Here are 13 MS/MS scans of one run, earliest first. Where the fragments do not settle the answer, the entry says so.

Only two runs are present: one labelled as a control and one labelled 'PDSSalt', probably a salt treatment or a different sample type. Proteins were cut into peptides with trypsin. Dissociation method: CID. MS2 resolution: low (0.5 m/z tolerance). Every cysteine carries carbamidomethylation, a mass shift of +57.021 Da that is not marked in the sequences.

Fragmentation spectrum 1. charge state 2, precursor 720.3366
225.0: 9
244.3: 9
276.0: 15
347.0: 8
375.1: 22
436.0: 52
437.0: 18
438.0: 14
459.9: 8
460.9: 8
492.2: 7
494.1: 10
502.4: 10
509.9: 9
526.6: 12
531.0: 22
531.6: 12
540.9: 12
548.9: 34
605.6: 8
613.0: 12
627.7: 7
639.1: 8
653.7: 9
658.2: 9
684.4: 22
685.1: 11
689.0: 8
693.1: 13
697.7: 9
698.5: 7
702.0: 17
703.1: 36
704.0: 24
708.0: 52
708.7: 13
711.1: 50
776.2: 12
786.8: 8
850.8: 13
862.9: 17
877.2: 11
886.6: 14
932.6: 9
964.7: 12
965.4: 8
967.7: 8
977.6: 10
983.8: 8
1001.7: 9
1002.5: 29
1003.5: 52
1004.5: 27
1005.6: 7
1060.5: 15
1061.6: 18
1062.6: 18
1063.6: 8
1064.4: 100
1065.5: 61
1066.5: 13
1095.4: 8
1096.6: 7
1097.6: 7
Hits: no peptide assigned

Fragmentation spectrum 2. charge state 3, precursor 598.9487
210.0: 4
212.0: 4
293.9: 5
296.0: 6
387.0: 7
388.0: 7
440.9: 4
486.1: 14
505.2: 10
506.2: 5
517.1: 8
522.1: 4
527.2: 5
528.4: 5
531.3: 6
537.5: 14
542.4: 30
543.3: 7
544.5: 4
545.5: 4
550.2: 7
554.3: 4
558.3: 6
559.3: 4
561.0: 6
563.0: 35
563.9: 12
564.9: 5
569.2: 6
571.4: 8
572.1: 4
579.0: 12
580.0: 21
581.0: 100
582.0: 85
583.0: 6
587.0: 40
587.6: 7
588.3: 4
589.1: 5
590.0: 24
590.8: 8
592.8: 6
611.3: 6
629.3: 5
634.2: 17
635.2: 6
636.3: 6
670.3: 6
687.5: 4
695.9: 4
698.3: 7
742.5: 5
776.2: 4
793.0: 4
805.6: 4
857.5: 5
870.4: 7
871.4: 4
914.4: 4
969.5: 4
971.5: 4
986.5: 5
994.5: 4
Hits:
1) AATAENEVQFVETNDR with an M+1 precursor 60%
Peaks accounted for: y4 = 505.2 | y5 = 634.2 | y9 2+ = 554.3 | b6 = 558.3 | b9 = 914.4 | b11 2+ = 581.0 | y5 M+1 = 635.2

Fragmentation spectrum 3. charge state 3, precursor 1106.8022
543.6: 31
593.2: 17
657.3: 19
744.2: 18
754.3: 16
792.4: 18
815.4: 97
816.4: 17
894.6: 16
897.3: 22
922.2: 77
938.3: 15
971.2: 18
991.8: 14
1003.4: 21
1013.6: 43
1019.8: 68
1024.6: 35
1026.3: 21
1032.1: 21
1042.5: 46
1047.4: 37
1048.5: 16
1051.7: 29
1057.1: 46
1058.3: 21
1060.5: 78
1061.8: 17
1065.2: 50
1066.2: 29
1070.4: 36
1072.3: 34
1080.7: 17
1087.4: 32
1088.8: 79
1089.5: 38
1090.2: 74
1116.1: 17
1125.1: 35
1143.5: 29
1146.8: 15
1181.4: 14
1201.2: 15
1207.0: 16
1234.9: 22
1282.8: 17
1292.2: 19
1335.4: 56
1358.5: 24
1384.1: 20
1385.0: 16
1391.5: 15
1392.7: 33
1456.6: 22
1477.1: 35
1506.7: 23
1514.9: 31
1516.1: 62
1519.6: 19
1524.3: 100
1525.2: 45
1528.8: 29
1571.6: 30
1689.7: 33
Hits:
1) DFGSENSNGYQGGYGGVGSGDGAVAGGGDGERDPR 90%
Elemental formula: C134H196N44O56
Monoisotopic mass: 3317.3842 Da
Cleavages seen: 9 of 34
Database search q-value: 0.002
Peaks accounted for: y12 2+ = 593.2 | y18 2+ = 815.4 | y21 2+ = 922.2 | y24 2+ = 1060.5 | y27 2+ = 1234.9 | y29 2+ = 1335.4 | y31 2+ = 1456.6 | y33 2+ = 1528.8 | y33 3+ = 1019.8 | b17 = 1689.7 | b33 2+ = 1524.3 | b25-H2O 2+ = 1143.5 | y14 2+ or b13 2+ = 657.3 | b21 2+ or y22 2+ = 1003.4 | y23 2+ or b22 2+ = 1032.1 | b11-H2O or b26 2+ = 1181.4

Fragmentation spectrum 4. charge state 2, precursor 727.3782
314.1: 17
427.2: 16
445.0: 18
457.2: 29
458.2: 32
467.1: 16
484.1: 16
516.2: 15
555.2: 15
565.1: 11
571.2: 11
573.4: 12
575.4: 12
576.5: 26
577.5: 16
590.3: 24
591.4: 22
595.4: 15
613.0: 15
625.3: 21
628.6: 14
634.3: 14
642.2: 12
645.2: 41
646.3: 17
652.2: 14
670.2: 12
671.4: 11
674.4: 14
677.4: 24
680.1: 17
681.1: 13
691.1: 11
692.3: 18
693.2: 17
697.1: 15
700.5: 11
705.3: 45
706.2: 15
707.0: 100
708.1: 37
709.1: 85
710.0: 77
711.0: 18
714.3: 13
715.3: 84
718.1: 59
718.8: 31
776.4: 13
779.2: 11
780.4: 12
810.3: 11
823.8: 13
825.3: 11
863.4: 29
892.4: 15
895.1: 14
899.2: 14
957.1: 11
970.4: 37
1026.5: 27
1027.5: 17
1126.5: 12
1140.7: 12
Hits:
1) NQALYSAGPFGTVK with an M+1 precursor 55%
Peaks accounted for: y7 = 705.3 | y8 = 776.4 | y9 = 863.4 | y10 = 1026.5 | b3 = 314.1 | b4 = 427.2 | b5 = 590.3 | b6 = 677.4 | precursor-H2O 2+ = 718.1 | precursor-NH3 2+ = 718.8 | y7 M+1 = 706.2 | y10 M+1 = 1027.5

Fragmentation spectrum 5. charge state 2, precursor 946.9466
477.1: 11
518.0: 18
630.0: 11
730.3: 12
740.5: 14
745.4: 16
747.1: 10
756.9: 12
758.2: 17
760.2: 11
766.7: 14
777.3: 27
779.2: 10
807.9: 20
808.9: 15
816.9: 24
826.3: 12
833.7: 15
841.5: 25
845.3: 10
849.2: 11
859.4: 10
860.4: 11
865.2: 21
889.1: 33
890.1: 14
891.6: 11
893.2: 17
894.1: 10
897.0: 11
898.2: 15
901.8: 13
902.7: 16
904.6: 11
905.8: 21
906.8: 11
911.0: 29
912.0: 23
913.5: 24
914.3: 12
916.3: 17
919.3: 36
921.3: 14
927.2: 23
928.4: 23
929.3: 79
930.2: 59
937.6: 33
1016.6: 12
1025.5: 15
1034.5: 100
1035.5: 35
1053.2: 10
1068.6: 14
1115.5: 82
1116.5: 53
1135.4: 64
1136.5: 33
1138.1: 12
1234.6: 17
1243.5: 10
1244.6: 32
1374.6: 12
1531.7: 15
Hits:
1) SPGEFMQPASDAVTEVAR with an M+1 precursor 70%
Peaks accounted for: y7 = 745.4 | y8 = 860.4 | y11 = 1115.5 | y12 = 1243.5 | y13 = 1374.6 | b5 = 518.0 | b7 = 777.3 | b7-NH3 = 760.2 | b9-H2O = 927.2 | precursor-H2O 2+ = 937.6 | y11 M+1 = 1116.5

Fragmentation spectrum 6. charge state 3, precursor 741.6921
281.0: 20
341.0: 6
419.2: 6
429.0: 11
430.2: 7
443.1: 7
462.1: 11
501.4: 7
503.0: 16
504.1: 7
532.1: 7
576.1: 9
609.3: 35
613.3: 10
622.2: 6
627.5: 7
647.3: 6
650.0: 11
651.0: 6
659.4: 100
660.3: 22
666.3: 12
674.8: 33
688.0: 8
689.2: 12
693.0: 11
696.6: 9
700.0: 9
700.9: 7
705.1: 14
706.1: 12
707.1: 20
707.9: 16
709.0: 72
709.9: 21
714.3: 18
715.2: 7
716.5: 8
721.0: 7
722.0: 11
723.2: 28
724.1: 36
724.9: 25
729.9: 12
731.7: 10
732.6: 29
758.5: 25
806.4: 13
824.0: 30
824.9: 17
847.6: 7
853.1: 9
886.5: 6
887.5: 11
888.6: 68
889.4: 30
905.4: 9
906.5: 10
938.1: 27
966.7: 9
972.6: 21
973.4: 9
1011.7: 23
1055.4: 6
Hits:
1) LSFVEMVVPYGDPSEPHYR with an M+1 precursor 99%
Elemental formula: C102H148N24O30S
Monoisotopic mass: 2221.0514 Da
Cleavages seen: 7 of 18
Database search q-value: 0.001
Peaks accounted for: y11 2+ = 659.4 | y12 2+ = 709.0 | y13 2+ = 758.5 | y14 2+ = 824.0 | y15 2+ = 888.6 | y16 2+ = 938.1 | y17 2+ = 1011.7 | y17 3+ = 674.8 | b5 = 576.1 | b7 = 806.4 | b8 = 905.4 | b8-H2O = 887.5

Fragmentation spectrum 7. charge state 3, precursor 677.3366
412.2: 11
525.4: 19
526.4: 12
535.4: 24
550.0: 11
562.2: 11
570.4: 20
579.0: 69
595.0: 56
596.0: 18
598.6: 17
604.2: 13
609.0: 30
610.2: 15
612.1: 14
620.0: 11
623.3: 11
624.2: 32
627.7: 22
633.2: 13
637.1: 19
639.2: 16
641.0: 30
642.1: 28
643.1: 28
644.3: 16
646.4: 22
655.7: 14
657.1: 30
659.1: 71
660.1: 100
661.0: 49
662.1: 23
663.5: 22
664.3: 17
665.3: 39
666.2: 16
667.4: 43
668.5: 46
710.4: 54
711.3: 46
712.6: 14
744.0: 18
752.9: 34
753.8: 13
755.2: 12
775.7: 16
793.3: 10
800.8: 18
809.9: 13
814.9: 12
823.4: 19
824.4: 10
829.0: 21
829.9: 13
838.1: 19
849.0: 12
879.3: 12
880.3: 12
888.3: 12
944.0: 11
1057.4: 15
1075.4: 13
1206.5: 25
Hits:
1) AALVGLYQDGSMLTFEGEK with an M+1 precursor 99%
Elemental formula: C90H141N21O30S
Monoisotopic mass: 2027.9874 Da
Cleavages seen: 10 of 18
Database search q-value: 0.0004
Peaks accounted for: y5 = 609.0 | y6 = 710.4 | y7 = 823.4 | y10 2+ = 550.0 | y13 2+ = 752.9 | y15 2+ = 838.1 | y17 2+ = 944.0 | b5 = 412.2 | b6 = 525.4 | b11 = 1075.4 | b12 = 1206.5 | b13 2+ = 660.1 | b16 2+ = 849.0 | b12-H2O 2+ = 595.0 | y5 M+1 = 610.2 | y7 M+1 = 824.4

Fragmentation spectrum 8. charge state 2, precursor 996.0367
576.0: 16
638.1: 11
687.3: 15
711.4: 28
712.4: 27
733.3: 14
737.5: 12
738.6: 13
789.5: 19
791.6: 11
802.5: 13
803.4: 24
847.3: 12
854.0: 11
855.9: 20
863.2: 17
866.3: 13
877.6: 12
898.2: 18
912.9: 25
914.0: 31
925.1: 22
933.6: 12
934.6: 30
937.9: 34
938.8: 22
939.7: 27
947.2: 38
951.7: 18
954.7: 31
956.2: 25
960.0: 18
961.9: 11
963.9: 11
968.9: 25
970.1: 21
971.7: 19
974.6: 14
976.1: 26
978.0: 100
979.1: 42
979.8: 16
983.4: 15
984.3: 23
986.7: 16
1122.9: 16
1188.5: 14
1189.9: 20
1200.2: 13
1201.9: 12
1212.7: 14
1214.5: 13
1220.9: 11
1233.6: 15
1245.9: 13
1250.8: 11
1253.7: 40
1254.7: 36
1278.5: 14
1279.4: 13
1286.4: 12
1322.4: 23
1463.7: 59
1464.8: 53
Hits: no peptide assigned

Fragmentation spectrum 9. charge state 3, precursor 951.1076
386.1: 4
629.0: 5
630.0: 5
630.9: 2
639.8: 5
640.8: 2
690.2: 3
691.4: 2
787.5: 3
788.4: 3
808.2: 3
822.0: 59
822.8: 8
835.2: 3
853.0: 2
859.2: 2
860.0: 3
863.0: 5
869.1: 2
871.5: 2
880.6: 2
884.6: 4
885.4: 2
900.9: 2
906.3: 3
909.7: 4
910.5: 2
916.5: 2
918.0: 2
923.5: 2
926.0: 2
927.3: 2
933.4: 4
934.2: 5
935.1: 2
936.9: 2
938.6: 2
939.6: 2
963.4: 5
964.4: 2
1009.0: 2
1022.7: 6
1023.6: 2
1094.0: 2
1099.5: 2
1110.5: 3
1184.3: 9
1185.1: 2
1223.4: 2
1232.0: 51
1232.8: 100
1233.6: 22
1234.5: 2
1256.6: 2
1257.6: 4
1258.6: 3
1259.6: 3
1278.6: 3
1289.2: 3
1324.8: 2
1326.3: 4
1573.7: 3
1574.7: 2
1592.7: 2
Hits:
1) VTMDDFVN[Deamidated]GLHEITPAFGASTDDLER 70%
Peaks accounted for: y7 = 835.2 | y10 = 1110.5 | y12 = 1278.6 | y12 2+ = 639.8 | y13 2+ = 690.2 | y19 2+ = 1022.7 | y24 2+ = 1326.3 | b7 = 808.2 | b14 = 1573.7 | b14 2+ = 787.5 | b14 M+1 = 1574.7

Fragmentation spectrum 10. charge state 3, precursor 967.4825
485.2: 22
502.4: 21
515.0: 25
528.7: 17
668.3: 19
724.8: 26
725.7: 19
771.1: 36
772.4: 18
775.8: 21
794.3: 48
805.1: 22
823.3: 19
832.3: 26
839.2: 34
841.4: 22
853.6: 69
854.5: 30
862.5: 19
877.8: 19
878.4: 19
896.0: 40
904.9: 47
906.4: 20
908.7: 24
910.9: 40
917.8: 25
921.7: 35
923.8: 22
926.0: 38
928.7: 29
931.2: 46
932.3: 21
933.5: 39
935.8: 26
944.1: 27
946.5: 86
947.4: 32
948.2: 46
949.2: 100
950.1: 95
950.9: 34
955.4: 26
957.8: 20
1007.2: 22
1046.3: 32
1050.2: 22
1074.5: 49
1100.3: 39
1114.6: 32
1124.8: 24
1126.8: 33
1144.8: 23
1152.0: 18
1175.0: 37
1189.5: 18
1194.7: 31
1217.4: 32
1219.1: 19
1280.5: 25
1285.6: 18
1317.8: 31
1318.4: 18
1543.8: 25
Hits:
1) NFEGIDKELFSPFTSLQPLVVACCK with an M+1 precursor 65%
Peaks accounted for: y8 = 946.5 | y9 = 1074.5 | b8 = 933.5 | b9 = 1046.3 | b11 = 1280.5 | b22 2+ = 1217.4 | y8 M+1 = 947.4

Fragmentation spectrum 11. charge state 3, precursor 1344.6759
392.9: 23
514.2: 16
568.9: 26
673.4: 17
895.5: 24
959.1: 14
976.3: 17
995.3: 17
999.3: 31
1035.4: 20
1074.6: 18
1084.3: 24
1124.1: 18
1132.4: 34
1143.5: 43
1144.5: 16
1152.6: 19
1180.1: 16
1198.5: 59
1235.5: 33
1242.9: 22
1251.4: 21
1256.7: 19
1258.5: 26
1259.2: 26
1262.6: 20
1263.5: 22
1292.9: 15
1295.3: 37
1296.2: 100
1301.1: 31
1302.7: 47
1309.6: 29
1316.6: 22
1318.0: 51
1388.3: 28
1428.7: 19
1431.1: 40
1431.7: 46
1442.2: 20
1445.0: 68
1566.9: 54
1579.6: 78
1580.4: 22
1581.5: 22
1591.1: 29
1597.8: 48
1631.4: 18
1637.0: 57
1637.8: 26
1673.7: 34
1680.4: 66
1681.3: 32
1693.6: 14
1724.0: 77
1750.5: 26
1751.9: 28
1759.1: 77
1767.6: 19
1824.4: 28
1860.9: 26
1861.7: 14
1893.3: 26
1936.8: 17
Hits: unidentified

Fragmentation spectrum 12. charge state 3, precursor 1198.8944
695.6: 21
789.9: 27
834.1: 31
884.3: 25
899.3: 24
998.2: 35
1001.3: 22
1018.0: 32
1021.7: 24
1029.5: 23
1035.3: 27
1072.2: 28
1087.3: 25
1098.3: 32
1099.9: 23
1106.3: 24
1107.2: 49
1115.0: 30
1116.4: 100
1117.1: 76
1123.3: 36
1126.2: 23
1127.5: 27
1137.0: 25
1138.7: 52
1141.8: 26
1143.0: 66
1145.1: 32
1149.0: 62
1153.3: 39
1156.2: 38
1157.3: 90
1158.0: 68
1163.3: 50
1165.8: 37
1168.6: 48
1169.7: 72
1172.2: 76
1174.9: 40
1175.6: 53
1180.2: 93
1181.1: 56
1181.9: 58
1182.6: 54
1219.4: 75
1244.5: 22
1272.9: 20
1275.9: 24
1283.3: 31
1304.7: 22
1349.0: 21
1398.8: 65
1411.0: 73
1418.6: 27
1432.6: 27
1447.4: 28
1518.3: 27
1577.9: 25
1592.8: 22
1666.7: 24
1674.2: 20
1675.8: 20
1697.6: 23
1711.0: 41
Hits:
1) SEILQNLTEFQFSCVMYNAVLENACSELGAR with an M+1 precursor 85%
Elemental formula: C154H241N41O52S3
Monoisotopic mass: 3592.6636 Da
Cleavages seen: 8 of 30
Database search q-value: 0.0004
Peaks accounted for: y10 = 1106.3 | y11 = 1219.4 | y13 2+ = 695.6 | y15 = 1666.7 | y15 2+ = 834.1 | y22 2+ = 1283.3 | y24 2+ = 1398.8 | b10 = 1175.6 | b19 2+ = 1138.7 | b21 2+ = 1244.5 | y20-H2O 2+ = 1137.0 | b12-H2O = 1432.6

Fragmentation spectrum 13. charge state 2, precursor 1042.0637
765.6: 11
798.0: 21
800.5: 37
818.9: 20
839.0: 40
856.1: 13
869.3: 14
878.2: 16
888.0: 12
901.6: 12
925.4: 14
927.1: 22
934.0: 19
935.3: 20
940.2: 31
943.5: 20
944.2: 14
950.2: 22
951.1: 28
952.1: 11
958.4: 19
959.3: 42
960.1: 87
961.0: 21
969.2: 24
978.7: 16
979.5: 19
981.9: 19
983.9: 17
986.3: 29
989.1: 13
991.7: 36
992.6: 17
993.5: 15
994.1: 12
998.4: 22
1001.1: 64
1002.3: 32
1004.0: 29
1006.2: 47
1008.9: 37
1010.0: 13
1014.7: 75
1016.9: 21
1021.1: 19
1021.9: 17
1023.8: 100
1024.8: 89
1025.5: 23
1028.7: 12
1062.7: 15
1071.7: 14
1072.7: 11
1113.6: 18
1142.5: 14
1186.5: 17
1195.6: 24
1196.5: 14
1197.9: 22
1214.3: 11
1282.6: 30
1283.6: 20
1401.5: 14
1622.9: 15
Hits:
1) DQLADIAAAAALASGVALDAVR with an M+1 precursor 60%
Peaks accounted for: y8 = 800.5 | y10 = 958.4 | y11 = 1071.7 | y12 = 1142.5 | b9 = 869.3 | b10 = 940.2 | b13 = 1195.6 | b14 = 1282.6 | b18 = 1622.9 | y11 M+1 = 1072.7 | b13 M+1 = 1196.5 | b14 M+1 = 1283.6